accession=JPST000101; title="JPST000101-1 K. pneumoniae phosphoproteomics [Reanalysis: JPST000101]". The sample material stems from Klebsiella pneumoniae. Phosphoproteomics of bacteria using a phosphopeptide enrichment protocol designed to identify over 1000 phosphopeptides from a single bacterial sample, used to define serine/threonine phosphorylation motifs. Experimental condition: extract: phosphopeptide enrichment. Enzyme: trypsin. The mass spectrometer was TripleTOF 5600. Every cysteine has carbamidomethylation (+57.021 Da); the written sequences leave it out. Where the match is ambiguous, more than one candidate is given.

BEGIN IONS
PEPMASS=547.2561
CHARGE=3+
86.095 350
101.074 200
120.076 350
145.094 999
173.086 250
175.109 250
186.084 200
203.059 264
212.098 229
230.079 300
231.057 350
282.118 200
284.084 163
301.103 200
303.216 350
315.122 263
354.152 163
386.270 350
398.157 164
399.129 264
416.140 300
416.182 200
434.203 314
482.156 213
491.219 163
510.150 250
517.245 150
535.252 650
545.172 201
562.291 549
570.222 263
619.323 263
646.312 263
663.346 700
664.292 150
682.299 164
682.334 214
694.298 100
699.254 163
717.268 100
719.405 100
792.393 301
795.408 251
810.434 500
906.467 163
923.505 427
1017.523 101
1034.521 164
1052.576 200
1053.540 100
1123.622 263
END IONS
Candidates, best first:
- TADDNAELFTGSDRK, probability 0.90
Explained intensity: 39% | Bonds covered: 5 of 14 | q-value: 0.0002
Annotation: a2 = 145.09 | y6 = 663.35 | y5 = 562.29 | y8 = 923.51 | Imm-L/I = 86.10 | y2 = 303.22 | y7-18 = 792.39 | internal-ADDN = 416.14 | b6-18 = 570.22 | y11^2 = 619.32 | y6-17 = 646.31 | y9-18 = 1034.52 | b7-18 = 699.25 | y8-17 = 906.47 | b7 = 717.27